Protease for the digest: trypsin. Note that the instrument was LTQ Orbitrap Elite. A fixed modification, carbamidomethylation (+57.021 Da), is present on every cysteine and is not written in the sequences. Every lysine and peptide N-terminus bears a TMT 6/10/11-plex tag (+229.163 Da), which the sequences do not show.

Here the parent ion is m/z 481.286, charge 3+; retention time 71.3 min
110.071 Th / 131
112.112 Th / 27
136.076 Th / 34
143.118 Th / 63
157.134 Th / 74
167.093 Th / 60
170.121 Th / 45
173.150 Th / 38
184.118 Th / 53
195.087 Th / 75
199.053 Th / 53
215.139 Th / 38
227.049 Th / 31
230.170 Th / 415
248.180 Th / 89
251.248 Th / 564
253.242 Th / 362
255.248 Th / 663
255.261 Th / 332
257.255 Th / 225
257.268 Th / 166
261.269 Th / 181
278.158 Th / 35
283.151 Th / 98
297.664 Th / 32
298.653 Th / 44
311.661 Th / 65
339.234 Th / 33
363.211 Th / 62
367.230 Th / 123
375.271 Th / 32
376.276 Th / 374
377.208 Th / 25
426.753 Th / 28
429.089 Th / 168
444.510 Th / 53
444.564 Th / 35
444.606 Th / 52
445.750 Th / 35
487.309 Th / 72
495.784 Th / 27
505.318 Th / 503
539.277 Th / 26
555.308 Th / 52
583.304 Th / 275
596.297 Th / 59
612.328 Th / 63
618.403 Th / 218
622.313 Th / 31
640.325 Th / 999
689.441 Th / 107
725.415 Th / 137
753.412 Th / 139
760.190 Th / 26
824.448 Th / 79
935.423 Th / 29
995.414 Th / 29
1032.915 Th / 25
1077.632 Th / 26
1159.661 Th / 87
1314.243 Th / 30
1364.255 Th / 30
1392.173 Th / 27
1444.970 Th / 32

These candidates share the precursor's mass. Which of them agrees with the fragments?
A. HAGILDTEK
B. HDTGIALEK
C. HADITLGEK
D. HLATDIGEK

Answer: B (HDTGIALEK). b and y ions matched: 4 for A, 11 for B, 4 for C and 4 for D.

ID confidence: very high, 99%
Matched peaks: 640.325 -> b4; 505.318 -> y2; 230.170 -> cleaved tag; 376.276 -> y1; 583.304 -> b3; 618.403 -> y3; 753.412 -> b5; 725.415 -> a5; 110.071 -> imm H; 367.230 -> b1; 689.441 -> y4; 283.151 -> b3-18^2; 824.448 -> b6; 487.309 -> y2-18; 311.661 -> b4-18^2; 612.328 -> a4; 184.118 -> b1^2; 555.308 -> a3; 339.234 -> a1; 622.313 -> b4-18; 377.208 -> b5^2